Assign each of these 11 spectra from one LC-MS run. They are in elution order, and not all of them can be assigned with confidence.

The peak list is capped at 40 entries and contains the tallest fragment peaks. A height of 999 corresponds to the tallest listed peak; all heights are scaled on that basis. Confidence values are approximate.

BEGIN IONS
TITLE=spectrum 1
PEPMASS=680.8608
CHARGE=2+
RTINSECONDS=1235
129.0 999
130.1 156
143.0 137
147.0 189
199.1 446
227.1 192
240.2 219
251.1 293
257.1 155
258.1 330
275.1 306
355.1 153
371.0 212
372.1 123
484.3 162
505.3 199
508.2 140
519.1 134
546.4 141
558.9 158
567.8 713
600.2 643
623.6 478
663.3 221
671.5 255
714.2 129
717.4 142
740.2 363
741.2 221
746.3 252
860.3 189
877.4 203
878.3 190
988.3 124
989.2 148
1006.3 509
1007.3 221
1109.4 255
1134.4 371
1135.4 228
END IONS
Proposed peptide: LIKEMVQEDQK
Reliability: 99%
Mods: none; Explained intensity: 58%; Bonds covered: 8 of 10; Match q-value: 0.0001
Peak annotations: y1 at 147.0, y2 at 275.1, y4 at 519.1, y6 at 746.3, y7 at 877.4, y8 at 1006.3, y9 at 1134.4, y9++ at 567.8, b2 at 227.1, b3 at 355.1, b4 at 484.3, b6 at 714.2, y1-H2O at 129.0, y2-H2O at 257.1, y2-NH3 at 258.1, y7-NH3 at 860.3, y8-H2O at 988.3, y8-NH3 at 989.2, a2 at 199.1, y8 isotope at 1007.3, y9 isotope at 1135.4

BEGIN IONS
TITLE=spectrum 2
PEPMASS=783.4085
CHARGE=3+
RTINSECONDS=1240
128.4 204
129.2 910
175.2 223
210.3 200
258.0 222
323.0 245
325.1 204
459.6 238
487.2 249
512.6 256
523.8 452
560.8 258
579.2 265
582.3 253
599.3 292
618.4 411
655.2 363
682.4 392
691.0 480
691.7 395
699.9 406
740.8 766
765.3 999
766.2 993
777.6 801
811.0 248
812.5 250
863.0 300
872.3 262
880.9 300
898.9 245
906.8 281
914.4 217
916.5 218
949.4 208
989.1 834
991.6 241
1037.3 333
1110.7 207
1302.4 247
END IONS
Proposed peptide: KSGVTDHYALDDTHALHLARK
Reliability: 90%
Mods: none; Explained intensity: 36%; Bonds covered: 7 of 20; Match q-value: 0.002
Peak annotations: y4 at 487.2, y9++ at 523.8, y14++ at 812.5, y15++ at 880.9, y17++ at 989.1, y20++ at 1110.7, y20+++ at 740.8, b12 at 1302.4, b16++ at 863.0, y1-H2O at 129.2, p-H2O+++ at 777.6

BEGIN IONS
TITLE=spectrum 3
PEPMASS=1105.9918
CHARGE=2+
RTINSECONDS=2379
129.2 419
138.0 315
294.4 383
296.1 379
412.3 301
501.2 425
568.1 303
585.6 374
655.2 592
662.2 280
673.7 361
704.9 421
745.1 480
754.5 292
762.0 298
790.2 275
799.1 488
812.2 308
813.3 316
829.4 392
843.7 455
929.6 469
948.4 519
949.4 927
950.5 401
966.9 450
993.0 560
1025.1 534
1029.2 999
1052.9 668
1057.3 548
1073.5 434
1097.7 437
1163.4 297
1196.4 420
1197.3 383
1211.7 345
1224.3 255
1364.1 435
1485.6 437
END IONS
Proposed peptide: VKSPEGQAMDEEVDESGEFK
Reliability: 60%
Peak annotations: y2 at 294.4, y13 at 1485.6, y17++ at 949.4, b4 at 412.3, y1-H2O at 129.2

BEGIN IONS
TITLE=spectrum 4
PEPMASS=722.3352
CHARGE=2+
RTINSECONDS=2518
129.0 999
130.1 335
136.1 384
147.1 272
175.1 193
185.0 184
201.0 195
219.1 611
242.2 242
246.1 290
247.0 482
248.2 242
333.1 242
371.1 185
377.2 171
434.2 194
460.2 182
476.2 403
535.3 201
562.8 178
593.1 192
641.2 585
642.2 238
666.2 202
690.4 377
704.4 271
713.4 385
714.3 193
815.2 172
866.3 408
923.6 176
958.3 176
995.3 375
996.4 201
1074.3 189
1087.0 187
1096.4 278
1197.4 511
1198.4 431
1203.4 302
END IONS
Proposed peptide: VFTTESEDTTWK
Reliability: 99%
Mods: none; Explained intensity: 46%; Bonds covered: 8 of 11; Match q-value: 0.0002; Protein: MGC80522 protein (zc3h7b.L, Q6DCZ5)
Peak annotations: y1 at 147.1, y2 at 333.1, y3 at 434.2, y4 at 535.3, y7 at 866.3, y8 at 995.3, y9 at 1096.4, y10 at 1197.4, b2 at 247.0, y1-H2O at 129.0, a2 at 219.1, p-H2O++ at 713.4, y8 isotope at 996.4, y10 isotope at 1198.4

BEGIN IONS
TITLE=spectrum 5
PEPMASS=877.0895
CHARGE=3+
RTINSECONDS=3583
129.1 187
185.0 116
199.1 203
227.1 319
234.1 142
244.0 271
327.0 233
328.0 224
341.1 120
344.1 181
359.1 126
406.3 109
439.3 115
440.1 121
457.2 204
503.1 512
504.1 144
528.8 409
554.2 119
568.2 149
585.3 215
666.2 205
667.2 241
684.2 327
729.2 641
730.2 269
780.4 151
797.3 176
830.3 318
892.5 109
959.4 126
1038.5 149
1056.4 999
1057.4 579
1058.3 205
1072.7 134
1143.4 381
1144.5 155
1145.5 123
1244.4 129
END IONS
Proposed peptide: QSQIQVIEDGADTTSPETPEPTASK
Reliability: 99%
Mods: none; Explained intensity: 77%; Bonds covered: 13 of 24; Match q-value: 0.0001
Peak annotations: y2 at 234.1, y4 at 406.3, y5 at 503.1, y7 at 729.2, y8 at 830.3, y9 at 959.4, y10 at 1056.4, y10++ at 528.8, y11 at 1143.4, y12 at 1244.4, b3 at 344.1, b4 at 457.2, b5 at 585.3, b7 at 797.3, y1-H2O at 129.1, y10-H2O at 1038.5, b3-NH3 at 327.0, b4-NH3 at 440.1, b5-NH3 at 568.2, b6-H2O at 666.2, b6-NH3 at 667.2, b7-NH3 at 780.4, b6 or b13-H2O++ at 684.2, y5 isotope at 504.1, y7 isotope at 730.2, y10 isotope at 1057.4, y11 isotope at 1144.5

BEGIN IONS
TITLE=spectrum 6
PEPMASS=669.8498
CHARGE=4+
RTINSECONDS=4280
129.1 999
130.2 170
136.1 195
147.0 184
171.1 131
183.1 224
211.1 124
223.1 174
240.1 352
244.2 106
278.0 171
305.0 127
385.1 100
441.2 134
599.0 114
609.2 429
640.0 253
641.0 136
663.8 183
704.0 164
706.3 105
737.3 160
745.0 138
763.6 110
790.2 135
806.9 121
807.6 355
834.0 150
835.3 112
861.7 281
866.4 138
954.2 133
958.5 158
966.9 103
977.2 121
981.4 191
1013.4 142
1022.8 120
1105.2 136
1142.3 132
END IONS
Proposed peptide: EKPIKEMDLITVHEFGTVPAYMK
Reliability: 99%
Mods: none; Explained intensity: 41%; Bonds covered: 8 of 22; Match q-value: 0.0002
Peak annotations: y1 at 147.0, y2 at 278.0, y3 at 441.2, y5 at 609.2, y5++ at 305.0, y8 at 866.4, y9 at 1013.4, y10 at 1142.3, y19++ at 1105.2, y19+++ at 737.3, y1-H2O at 129.1, b2-H2O at 240.1

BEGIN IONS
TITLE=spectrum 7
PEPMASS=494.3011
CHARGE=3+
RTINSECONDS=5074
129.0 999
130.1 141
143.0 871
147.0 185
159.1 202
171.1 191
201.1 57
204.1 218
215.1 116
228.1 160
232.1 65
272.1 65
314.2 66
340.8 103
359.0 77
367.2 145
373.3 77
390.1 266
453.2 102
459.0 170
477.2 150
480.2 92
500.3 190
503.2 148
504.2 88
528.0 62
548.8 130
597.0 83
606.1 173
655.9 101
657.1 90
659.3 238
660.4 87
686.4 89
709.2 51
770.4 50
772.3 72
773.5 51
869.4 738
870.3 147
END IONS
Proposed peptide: GLVDVKPLGVIWGK
Reliability: 99%
Mods: none; Explained intensity: 67%; Bonds covered: 9 of 13; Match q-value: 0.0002; Protein: Ubiquitin-like domain-containing CTD phosphatase 1 (ublcp1, Q641F1)
Peak annotations: y1 at 147.0, y2 at 204.1, y3 at 390.1, y4 at 503.2, y6 at 659.3, y7 at 772.3, y8 at 869.4, y10++ at 548.8, y12++ at 655.9, b2 at 171.1, y1-H2O at 129.0, b4-H2O at 367.2, a2 at 143.0, W immonium at 159.1, y6 isotope at 660.4, y8 isotope at 870.3

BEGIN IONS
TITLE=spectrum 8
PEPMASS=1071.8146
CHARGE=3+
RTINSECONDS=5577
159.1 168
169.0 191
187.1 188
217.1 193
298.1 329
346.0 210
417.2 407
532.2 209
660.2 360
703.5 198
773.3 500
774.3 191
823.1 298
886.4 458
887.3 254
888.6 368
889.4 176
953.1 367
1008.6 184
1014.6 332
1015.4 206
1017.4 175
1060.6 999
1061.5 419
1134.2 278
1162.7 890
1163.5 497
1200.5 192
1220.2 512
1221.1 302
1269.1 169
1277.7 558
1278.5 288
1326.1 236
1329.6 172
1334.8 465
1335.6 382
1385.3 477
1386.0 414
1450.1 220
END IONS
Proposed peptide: VSEETNDDGFSQEMSLDEWKLLQDQNR
Reliability: 99%
Mods: none; Explained intensity: 73%; Bonds covered: 19 of 26; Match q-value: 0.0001
Peak annotations: y3 at 417.2, y4 at 532.2, y6 at 773.3, y7 at 886.4, y8 at 1014.6, y9 at 1200.5, y10 at 1329.6, y13++ at 823.1, y14++ at 888.6, y15++ at 953.1, y16++ at 1017.4, y17++ at 1060.6, y18++ at 1134.2, y19++ at 1162.7, y20++ at 1220.2, y22++ at 1334.8, y23++ at 1385.3, y24++ at 1450.1, b2 at 187.1, b2-H2O at 169.0, b3-H2O at 298.1, b6 or y5 at 660.2, y21++ or b22++ at 1277.7, y22-NH3++ or y22-H2O++ at 1326.1, y6 isotope at 774.3, y7 isotope at 887.3, y8 isotope at 1015.4

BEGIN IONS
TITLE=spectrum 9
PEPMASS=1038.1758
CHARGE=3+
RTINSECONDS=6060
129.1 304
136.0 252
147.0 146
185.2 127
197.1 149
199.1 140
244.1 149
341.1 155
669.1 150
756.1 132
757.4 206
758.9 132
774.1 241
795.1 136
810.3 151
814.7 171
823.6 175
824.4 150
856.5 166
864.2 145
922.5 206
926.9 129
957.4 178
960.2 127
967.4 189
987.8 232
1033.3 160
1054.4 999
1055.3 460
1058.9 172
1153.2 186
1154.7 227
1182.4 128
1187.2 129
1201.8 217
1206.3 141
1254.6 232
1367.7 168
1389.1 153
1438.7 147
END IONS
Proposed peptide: MKETAQSALGSDVNDVVITVPFDFGESQK
Reliability: 90%
Mods: none; Explained intensity: 33%; Bonds covered: 6 of 28; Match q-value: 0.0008
Peak annotations: y1 at 147.0, y7 at 810.3, y8 at 957.4, y9 at 1054.4, y11 at 1254.6, y12 at 1367.7, y1-H2O at 129.1, y9 isotope at 1055.3

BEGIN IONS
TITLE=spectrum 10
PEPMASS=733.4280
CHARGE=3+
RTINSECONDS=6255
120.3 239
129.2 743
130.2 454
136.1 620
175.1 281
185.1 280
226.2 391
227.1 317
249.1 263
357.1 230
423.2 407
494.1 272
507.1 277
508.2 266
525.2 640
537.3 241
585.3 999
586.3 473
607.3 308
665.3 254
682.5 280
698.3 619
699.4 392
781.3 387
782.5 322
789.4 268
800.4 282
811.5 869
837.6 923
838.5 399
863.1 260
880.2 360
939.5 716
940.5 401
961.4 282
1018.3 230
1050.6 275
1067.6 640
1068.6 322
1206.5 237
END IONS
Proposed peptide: NKNPAPPLDAIQQILPTLVR
Reliability: 70%
Alternative assignments: NKNPAPPLDAIQQILPTIVR, 25%
The sequence fits with Ile and with Leu.
Peak annotations (top candidate): y1 at 175.1, y5 at 585.3, y6 at 698.3, y7 at 811.5, y8 at 939.5, y9 at 1067.6, y14++ at 789.4, y15++ at 837.6, b3 at 357.1, b5 at 525.2, y9-NH3 at 1050.6, b5-H2O at 507.1, y5 isotope at 586.3, y8 isotope at 940.5, y9 isotope at 1068.6

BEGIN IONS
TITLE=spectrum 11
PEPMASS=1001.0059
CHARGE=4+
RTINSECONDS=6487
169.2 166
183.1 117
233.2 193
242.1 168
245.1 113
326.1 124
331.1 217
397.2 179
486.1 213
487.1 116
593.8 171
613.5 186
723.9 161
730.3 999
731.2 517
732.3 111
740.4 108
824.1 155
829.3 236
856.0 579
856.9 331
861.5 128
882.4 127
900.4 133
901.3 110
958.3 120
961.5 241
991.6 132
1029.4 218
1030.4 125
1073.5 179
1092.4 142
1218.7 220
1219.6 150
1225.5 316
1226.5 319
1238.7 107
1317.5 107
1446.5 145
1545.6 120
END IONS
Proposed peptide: FIPREEGPYEVEVTYDGVPIPGSPFPVEAVPSTNPSK
Reliability: 90%
Mods: none; Explained intensity: 54%; Bonds covered: 11 of 36; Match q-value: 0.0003
Peak annotations: y3 at 331.1, y7 at 730.3, y9 at 900.4, y10 at 1029.4, y12 at 1225.5, y12++ at 613.5, y17++ at 856.0, b11 at 1317.5, b12 at 1446.5, b12++ at 723.9, b13 at 1545.6, b14++ at 824.1, b17++ at 991.6, y9-H2O at 882.4, y8 or b7 at 829.3, y7 isotope at 731.2, y10 isotope at 1030.4

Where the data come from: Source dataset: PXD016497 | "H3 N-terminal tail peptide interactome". The sample was sourced from Xenopus laevis. Conditions of this sample: material: egg extract; extract: biotinylated H3.3 N-terminal tail peptide pull-down, streptavidin beads. Enzyme: trypsin. Fragment spectra were generated by HCD and measured on Orbitrap Fusion. Fragments were measured at unit resolution, so match them within 0.5 m/z.